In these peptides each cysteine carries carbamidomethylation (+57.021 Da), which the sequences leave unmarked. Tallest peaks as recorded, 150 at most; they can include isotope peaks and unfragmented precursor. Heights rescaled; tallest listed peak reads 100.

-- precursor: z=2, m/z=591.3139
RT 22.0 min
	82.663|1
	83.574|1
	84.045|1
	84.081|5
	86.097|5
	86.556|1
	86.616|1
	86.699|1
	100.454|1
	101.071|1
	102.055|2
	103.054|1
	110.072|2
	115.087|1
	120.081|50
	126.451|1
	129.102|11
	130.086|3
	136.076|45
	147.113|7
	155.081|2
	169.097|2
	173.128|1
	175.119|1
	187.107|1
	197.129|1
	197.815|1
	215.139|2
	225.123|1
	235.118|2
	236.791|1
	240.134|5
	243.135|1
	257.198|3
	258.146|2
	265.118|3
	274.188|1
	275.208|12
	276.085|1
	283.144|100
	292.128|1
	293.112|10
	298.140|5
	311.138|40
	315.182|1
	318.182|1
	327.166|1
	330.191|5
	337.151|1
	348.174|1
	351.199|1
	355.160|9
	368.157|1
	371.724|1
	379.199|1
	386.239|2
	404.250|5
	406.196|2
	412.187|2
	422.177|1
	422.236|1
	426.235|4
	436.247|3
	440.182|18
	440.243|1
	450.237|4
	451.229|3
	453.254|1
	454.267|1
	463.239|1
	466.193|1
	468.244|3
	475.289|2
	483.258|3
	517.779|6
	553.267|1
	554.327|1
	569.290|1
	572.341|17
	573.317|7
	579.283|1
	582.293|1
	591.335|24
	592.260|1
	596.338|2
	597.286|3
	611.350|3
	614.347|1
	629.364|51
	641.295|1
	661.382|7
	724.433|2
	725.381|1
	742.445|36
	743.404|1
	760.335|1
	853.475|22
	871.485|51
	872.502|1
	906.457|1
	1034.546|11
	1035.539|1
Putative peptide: FYELGPAEKK
Reliability: 99%
Mods: none
Calculated monoisotopic mass: 1180.6128 Da
Precursor mass error: +0.4 ppm
Matched intensity: 85%
Bonds covered: 9 of 9
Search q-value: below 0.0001
Source protein: dihydroorotase (SMACR_05564, A0A8S8ZXF4)
Position in protein: 312-321
Observed mass: 1180.613 Da
Residues the ladder does not order: none
Fragment assignments:
Imm-E-18 84.045
Imm-K-17 84.081
Imm-L/I 86.097
Imm-E 102.055
Imm-F 120.081
y1-18 129.102
y1-17 130.086
Imm-Y 136.076
y1 147.113
internal GP 155.081
internal PA 169.097
internal EL-28 215.139
internal EL-18 225.123
internal EK-18 240.134
internal EL 243.135
y2-18 257.198
internal EK 258.146
internal YE-28 265.118
y2 275.208
a2 283.144
internal YE 293.112
internal PAE 298.140
b2 311.138
y6(2+) 315.182
internal GPAE 355.160
y7(2+) 371.724
y3-18 386.239
y3 404.250
internal YEL 406.196
a3 412.187
internal PAEK 426.235
y8(2+) 436.247
b3 440.182
y4 475.289
y9(2+) 517.779
b4 553.267
y5-18 554.327
y5 572.341
y6-18 611.350
y6 629.364
y7-18 724.433
y7 742.445
y8-18 853.475
y8 871.485
y9 1034.546

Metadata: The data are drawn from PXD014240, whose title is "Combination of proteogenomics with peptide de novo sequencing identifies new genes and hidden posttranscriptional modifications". This sample is of Sordaria macrospora origin. The sample: strain: R19027 (wild type); genotype: wild type; genome: PRJNA391581; material: mycelium; time: 7 days; medium: BMM liquid medium; method: trypsin digestion, pH 8. Proteins were proteolysed with trypsin.